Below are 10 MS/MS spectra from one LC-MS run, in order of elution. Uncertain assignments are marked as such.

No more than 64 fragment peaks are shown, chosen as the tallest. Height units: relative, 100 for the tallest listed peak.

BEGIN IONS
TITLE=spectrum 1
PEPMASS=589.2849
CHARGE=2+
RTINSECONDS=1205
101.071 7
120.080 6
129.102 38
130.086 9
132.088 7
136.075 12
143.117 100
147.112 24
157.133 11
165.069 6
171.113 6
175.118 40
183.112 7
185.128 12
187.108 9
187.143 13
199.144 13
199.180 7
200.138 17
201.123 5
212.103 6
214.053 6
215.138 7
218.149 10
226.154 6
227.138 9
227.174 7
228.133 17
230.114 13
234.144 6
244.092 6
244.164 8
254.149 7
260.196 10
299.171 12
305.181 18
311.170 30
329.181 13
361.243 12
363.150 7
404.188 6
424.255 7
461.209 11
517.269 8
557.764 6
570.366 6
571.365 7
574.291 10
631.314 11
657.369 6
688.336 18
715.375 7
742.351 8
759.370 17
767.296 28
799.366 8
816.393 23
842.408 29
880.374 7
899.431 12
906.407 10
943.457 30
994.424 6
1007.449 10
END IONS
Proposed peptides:
  (+57.02)-ITM(+15.99)QNLNDR (0.70)
Explained peaks: Imm-Q 101.071, a1 143.117, b1 171.113, y1 175.118, a2 244.164, b2-H2O 254.149, y3 404.188, y4 517.269, y5 631.314, y6-NH3 742.351, y6 759.370, y7-CH4SO 842.408, y7 906.407, y8-CH4SO 943.457, y8 1007.449

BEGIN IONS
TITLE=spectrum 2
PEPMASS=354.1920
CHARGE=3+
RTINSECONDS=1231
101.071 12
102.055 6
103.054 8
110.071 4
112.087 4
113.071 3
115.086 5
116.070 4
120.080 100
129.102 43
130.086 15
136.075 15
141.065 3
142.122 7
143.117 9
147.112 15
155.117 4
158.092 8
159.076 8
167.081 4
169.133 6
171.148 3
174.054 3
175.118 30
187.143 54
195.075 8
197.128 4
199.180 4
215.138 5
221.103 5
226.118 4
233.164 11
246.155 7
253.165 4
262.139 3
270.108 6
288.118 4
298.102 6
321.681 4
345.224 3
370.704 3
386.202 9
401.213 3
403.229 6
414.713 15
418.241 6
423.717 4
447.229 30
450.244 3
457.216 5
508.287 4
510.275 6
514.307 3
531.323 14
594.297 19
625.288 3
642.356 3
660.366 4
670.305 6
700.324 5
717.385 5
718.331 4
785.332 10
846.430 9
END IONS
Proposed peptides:
  TIE(+57.02)ELRDK (0.65)
  TIEE(+57.02)LRDK (0.05)
Explained peaks, taking the likeliest candidate: Imm-E 102.055, Imm-R-NH3 112.087, y1-H2O 129.102, y1-NH3 130.086, y1 147.112, a2 187.143, b2-H2O 197.128, b2 215.138, y2 262.139, y5-H2O++ 321.681, y3-NH3 401.213, y6-H2O++ 414.713, y3 418.241, y6++ 423.717, y4 531.323, y5-H2O 642.356, y5 660.366, y6 846.430

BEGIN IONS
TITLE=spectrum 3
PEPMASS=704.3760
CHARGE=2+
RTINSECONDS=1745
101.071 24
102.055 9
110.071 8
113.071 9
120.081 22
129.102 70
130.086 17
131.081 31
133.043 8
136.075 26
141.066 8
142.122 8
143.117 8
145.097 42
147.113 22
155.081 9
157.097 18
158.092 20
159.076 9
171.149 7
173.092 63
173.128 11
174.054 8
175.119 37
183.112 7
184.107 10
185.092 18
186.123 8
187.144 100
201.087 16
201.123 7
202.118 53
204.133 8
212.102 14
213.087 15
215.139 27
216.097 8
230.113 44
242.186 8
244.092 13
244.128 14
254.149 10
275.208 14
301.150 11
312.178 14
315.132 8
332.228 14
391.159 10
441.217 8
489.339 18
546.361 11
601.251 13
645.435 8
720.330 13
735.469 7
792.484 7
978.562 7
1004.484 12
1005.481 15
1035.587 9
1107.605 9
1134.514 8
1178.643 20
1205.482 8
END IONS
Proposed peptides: not identified

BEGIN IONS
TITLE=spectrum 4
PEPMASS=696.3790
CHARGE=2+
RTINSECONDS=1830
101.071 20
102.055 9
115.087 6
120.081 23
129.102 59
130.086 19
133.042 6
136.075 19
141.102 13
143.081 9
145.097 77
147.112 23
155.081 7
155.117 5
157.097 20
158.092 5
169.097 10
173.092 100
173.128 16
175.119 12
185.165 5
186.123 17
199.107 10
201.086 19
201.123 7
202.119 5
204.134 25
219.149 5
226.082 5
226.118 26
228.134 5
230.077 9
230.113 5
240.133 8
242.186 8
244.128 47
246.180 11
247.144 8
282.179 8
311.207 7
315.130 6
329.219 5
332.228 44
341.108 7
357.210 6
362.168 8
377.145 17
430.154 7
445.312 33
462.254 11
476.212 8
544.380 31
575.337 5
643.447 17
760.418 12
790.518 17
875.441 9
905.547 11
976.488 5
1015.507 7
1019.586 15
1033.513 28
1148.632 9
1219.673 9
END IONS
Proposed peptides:
  TAAENDFVVLK(+57.02)K (0.75)
Explained peaks: Imm-E 102.055, internal AA-CO 115.087, Imm-F 120.081, y1-H2O 129.102, y1-NH3 130.086, internal AA 143.081, a2 145.097, y1 147.112, b2-H2O 155.081, b2 173.092, internal AE 201.086, internal FV-CO 219.149, b3-H2O 226.118, internal ND 230.077, b3 244.128, internal FV 247.144, internal AEN 315.130, y2 332.228, internal DFV 362.168, internal NDF 377.145, internal AEND 430.154, y3 445.312, internal NDFV 476.212, y4 544.380, y5 643.447, y6 790.518, y7 905.547, y8 1019.586, y9 1148.632, y10 1219.673

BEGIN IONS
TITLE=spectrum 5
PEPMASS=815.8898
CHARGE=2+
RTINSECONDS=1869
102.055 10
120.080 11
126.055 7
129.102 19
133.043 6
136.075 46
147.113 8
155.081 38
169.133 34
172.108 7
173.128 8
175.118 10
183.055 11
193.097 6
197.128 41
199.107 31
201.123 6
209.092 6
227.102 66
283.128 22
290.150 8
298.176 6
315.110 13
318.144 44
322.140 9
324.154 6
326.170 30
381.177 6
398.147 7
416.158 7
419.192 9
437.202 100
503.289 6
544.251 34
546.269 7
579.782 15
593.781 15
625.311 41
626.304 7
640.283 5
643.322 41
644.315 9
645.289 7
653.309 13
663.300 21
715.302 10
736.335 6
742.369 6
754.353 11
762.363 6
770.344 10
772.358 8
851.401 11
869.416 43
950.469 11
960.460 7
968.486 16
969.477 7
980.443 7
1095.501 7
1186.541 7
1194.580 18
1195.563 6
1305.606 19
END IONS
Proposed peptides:
  VPEPGC(+57.02)TKVPEPGYT (0.99)
Explained peaks: y1-H2O 102.055, Imm-C(cam) 133.043, Imm-Y 136.075, internal PG 155.081, a2 169.133, b2 197.128, internal PE-CO 199.107, internal PE-H2O 209.092, internal PE 227.102, y2 283.128, a3 298.176, internal PGC(+57.02) 315.110, internal PGY 318.144, y3-H2O 322.140, internal PEP 324.154, b3 326.170, internal PEPG 381.177, internal PGC(+57.02)T 416.158, y4-H2O 419.192, y4 437.202, internal PGC(+57.02)TK 544.251, internal PGC(+57.02)TKV 643.322, y6-H2O 645.289, y12++ 653.309, y6 663.300, y7 762.363, b8-H2O 851.401, b8 869.416, b9-H2O 950.469, b9 968.486, b11 1194.580, y12 1305.606

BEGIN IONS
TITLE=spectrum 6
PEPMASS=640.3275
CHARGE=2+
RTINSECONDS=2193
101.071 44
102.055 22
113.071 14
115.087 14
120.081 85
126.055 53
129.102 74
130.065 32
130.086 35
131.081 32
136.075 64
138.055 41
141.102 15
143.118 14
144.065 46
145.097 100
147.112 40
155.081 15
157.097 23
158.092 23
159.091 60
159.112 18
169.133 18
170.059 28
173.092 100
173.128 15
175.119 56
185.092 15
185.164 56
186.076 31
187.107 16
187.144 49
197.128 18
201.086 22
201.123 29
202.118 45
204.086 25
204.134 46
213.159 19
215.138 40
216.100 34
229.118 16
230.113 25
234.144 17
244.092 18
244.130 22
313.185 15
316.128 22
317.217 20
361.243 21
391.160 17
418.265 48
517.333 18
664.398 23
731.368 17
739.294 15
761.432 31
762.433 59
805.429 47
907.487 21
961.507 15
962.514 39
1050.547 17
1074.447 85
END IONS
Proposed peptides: none found

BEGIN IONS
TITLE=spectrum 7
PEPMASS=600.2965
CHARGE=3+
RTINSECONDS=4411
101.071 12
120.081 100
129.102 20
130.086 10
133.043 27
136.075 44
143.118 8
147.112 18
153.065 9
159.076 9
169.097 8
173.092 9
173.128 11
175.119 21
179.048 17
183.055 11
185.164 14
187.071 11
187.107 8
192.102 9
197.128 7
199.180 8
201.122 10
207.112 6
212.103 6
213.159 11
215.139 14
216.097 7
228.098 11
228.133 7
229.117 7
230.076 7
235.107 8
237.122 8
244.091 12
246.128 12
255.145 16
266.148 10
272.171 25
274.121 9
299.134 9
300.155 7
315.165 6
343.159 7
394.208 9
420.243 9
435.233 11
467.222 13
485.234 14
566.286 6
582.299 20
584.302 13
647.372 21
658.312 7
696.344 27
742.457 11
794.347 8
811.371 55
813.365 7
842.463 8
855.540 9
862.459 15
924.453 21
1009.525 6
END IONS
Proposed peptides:
  SGTASVVC(+57.02)LLN(+0.98)NFYPR (0.85)
Explained peaks: Imm-F 120.081, Imm-C(cam) 133.043, Imm-Y 136.075, internal GT 159.076, internal SV-H2O 169.097, internal TA 173.092, y1 175.119, internal SV 187.107, internal LN(+0.98)-CO 201.122, b3-H2O 228.098, internal LN(+0.98) 229.117, internal N(+0.98)N 230.076, internal C(+57.02)L-CO 246.128, y2-NH3 255.145, y2 272.171, internal C(+57.02)L 274.121, b4-H2O 299.134, internal LN(+0.98)N 343.159, y3 435.233, b6-H2O 485.234, y4 582.299, b7-H2O 584.302, y5 696.344, y6-NH3 794.347, y6 811.371, y7 924.453

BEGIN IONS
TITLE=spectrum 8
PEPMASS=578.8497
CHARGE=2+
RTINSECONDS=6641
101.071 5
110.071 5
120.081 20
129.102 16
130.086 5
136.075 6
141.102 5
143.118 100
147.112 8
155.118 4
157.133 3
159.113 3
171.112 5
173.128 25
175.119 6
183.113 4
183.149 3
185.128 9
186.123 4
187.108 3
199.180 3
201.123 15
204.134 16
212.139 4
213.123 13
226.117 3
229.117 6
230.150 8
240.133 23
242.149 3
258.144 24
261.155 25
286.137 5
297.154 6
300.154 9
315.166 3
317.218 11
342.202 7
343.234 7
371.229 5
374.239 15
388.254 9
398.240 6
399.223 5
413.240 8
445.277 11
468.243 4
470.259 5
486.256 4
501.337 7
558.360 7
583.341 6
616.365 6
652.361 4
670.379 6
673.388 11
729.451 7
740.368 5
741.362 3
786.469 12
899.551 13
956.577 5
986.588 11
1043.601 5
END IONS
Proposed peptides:
  (+57.02)-LSGLLDLALGK (0.45)
  LSGLLD(+57.02)LALGK (0.25)
Explained peaks, taking the likeliest candidate: y1-H2O 129.102, y1-NH3 130.086, a1 143.118, y1 147.112, internal LA-CO 157.133, b1 171.112, internal LA 185.128, y2-H2O 186.123, y2-NH3 187.108, internal LD-CO 201.123, y2 204.134, internal LD 229.117, a2 230.150, b2-H2O 240.133, internal ALG 242.149, b2 258.144, b3-H2O 297.154, internal DLA 300.154, b3 315.166, y3 317.218, internal LLD 342.202, y4-NH3 371.229, y4 388.254, internal GLLD 399.223, internal LDLA 413.240, y5 501.337, y6 616.365, y7 729.451, y9 899.551, y10 986.588

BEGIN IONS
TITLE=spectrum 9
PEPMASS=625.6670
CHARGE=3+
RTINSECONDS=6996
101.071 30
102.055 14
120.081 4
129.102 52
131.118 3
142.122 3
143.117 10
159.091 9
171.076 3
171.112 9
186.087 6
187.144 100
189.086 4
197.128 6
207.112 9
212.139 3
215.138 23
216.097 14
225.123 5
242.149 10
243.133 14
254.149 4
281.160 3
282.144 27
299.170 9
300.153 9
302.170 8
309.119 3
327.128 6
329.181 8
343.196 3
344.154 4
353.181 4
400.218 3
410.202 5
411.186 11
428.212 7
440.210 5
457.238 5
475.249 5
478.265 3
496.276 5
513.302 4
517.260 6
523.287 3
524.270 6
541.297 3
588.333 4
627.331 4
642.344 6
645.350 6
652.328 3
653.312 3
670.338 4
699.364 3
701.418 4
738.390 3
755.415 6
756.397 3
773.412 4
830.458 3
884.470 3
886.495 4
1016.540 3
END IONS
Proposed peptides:
  TLQGLEIE(+57.02)LQSQLSMK (0.20)
  TLQGLEIELQSQLSM(+57.02)K (0.05)
  TIQGLEIELQSQLSM(+57.02)K (0.05)
Explained peaks, taking the likeliest candidate: Imm-Q 101.071, Imm-E 102.055, y1-H2O 129.102, a2 187.144, b2-H2O 197.128, b2 215.138, internal GLE-H2O 282.144, internal LQG 299.170, internal GLE 300.153, internal LQS 329.181, b3 343.196, internal QSQ 344.154, b4 400.218, internal E(+57.02)LQ-H2O 410.202, internal E(+57.02)LQ 428.212, internal LQSQ 457.238, y4 478.265, b5-NH3 496.276, b5 513.302, internal IE(+57.02)LQ 541.297, b6 642.344, y12++ 738.390

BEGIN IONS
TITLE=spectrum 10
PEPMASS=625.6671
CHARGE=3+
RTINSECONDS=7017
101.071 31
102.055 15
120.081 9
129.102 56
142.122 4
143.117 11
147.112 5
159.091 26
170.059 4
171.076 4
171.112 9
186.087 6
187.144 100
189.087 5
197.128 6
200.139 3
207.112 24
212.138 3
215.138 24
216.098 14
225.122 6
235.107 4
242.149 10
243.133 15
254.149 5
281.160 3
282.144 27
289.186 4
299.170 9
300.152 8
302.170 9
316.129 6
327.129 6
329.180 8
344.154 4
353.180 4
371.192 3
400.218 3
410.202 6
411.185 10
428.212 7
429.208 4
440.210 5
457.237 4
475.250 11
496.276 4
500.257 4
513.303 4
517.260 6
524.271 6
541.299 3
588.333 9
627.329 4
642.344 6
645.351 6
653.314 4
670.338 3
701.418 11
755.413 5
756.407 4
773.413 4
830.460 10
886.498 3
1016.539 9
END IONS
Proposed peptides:
  TLQGLEIE(+57.02)LQSQLSMK (0.20)
  TLQGLEIELQSQLSM(+57.02)K (0.10)
Explained peaks, taking the likeliest candidate: Imm-Q 101.071, Imm-E 102.055, y1-H2O 129.102, y1 147.112, a2 187.144, b2-H2O 197.128, b2 215.138, internal GLE-H2O 282.144, internal LQG 299.170, internal GLE 300.152, internal LQS 329.180, internal QSQ 344.154, b4 400.218, internal E(+57.02)LQ-H2O 410.202, internal E(+57.02)LQ 428.212, internal LQSQ 457.237, b5-NH3 496.276, b5 513.303, internal IE(+57.02)LQ 541.299, b6 642.344

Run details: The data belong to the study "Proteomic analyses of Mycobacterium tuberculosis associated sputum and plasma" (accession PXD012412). Organisms in this study: Mycobacterium tuberculosis and Homo sapiens. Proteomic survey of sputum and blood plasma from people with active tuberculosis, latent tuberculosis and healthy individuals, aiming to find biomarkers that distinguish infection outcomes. The sample: extract: FASP tryptic digest. Protease for the digest: trypsin. Data were collected with HCD fragmentation on Q Exactive.